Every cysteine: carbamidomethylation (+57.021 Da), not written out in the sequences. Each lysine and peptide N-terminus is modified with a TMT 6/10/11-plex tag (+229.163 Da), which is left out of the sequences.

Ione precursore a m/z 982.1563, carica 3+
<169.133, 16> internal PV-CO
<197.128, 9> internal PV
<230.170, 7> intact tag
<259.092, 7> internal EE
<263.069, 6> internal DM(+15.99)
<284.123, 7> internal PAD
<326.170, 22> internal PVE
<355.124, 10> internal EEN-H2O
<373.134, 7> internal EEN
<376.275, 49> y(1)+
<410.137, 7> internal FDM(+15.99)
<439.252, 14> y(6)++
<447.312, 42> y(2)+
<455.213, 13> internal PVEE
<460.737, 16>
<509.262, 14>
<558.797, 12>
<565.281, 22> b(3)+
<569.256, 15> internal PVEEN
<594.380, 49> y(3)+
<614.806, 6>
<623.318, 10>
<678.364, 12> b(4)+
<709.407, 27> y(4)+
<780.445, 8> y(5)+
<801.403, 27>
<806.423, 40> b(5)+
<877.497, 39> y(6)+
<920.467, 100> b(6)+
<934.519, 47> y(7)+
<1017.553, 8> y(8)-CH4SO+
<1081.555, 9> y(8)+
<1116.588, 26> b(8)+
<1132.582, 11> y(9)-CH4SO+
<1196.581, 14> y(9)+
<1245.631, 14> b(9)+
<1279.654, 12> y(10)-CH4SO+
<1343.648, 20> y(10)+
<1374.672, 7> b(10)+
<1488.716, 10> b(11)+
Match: GYDLQNPVEENIFDM(+15.99)GPADFAK
Certainty: 0.99
Could also be: n/a
Modified residues: oxidation on M15; Monoisotopic mass: 2943.4366 Da; Explained intensity: 89%; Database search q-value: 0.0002; Observed mass: 2943.447 Da; Order not fixed by the main ion series: G1-D3, P7-V8

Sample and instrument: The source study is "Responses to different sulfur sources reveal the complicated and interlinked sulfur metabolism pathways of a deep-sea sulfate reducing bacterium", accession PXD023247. Organism: Oceanidesulfovibrio marinus. The sample: run type: fraction series; strain: CS1; material: cells. Peptides were generated by digestion with trypsin. Fragment spectra were generated by HCD and measured on Q Exactive Plus.